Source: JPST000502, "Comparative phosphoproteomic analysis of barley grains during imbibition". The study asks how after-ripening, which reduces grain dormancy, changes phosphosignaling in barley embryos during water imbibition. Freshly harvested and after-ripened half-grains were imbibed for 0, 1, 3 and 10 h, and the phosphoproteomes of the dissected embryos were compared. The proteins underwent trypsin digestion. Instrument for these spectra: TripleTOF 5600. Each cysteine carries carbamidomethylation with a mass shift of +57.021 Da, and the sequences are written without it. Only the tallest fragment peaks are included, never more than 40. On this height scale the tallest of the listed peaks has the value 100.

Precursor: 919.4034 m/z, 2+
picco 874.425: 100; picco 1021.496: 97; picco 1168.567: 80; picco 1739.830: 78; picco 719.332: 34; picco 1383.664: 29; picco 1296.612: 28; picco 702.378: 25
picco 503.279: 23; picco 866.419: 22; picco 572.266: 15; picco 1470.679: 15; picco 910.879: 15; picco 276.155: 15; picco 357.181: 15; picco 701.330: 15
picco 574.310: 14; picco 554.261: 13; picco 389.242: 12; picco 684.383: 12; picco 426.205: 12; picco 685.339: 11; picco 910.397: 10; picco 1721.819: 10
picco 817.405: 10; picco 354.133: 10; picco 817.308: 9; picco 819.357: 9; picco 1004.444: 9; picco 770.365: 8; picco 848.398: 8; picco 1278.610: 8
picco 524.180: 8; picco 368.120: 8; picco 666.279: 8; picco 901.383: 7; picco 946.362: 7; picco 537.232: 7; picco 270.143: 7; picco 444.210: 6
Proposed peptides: {"SIS[Phospho]SSQFFGDQANLEK": "80%", "S[Phospho]ISSSQFFGDQANLEK": "15%"}
Positional isomers that this scan does not fully resolve.
Identified fragments under the best match:
276.155 y2
389.242 y3
503.279 y4
574.310 y5
702.378 y6
817.405 y7
874.425 y8
1021.496 y9
1168.567 y10
1296.612 y11
1383.664 y12
1470.679 y13
819.357 y14++
368.120 b3
817.308 b7
685.339 y6-NH3
1278.610 y11-H2O
770.365 y14-H3PO4++
270.143 b3-H3PO4
357.181 b4-H3PO4
444.210 b5-H3PO4
524.180 b5-H2O
572.266 b6-H3PO4
719.332 b7-H3PO4
866.419 b8-H3PO4
946.362 b8-H2O
910.397 parent-H2O++
910.879 parent-NH3++